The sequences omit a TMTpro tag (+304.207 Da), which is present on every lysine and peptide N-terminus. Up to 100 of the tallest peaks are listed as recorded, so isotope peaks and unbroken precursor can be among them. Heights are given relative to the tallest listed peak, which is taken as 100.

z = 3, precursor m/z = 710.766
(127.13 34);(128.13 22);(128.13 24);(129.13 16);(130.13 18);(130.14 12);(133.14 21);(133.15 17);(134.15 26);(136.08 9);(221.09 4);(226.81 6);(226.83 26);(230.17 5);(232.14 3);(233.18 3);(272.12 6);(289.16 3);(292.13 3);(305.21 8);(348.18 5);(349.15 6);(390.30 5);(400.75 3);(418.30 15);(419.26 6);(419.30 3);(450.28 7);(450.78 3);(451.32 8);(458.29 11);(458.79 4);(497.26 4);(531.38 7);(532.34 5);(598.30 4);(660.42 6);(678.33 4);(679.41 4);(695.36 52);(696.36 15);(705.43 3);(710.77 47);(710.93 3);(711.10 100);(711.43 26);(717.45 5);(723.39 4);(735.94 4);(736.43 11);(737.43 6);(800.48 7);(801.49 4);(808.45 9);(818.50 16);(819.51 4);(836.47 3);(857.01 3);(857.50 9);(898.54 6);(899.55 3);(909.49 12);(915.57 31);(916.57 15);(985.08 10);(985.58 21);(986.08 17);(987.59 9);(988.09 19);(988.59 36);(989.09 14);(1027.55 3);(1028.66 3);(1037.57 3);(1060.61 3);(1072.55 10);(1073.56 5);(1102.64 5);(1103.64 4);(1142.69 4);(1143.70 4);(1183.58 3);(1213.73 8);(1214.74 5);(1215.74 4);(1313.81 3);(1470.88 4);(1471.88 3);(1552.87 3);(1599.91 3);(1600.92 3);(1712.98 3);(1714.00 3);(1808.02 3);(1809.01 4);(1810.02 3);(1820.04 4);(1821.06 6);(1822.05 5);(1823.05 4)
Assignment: ILEGTVANLPPKGGR
Probability correct: 99%
Monoisotopic mass: 2129.2818 Da | Bonds covered: 11 of 14 | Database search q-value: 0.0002 | Species: Bdellovibrio bacteriovorus | Precursor neutral mass: 2129.276 Da | Order taken from the database: P10-K12, G14-R15
Fragment matches: 711.10 p+++ iso1, 710.77 p+++, 988.59 b7, 127.13 reporter ion, 915.57 y6, 134.15 reporter ion, 711.43 p+++ iso2, 128.13 reporter ion, 128.13 reporter ion, 133.14 reporter ion, 130.13 reporter ion, 133.15 reporter ion, 818.50 b5, 129.13 reporter ion, 916.57 y6 iso1, 418.30 b1, 130.14 reporter ion, 458.29 y6++, 1213.73 y9, 305.21 cleaved tag, 531.38 b2, 660.42 b3, 898.54 y6-NH3, 390.30 a1, 1214.74 y9 iso1, 1102.64 b8, 717.45 b4, 458.79 y6++ iso1, 1142.69 y8, 735.94 y12++, 819.51 b5 iso1, 1143.70 y8 iso1, 1215.74 y9 iso2, 1470.88 y12, 1103.64 b8 iso1, 419.30 b1 iso1, 289.16 y3, 232.14 y2, 857.01 y14++, 1712.98 y14, 1599.91 y13, 1471.88 y12 iso1, 899.55 y6-NH3 iso1, 1600.92 y13 iso1, 1028.66 y7

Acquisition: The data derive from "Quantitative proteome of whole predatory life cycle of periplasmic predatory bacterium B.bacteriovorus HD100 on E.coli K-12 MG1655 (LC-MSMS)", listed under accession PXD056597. The sample was taken from Bdellovibrio bacteriovorus HD100. Sample conditions: strain: HD100 and K-12 MG1655; material: cell pellet; genotype: wild type; medium: Ca/HEPES buffer. Digestion was done with trypsin. Measured on Orbitrap Fusion Lumos.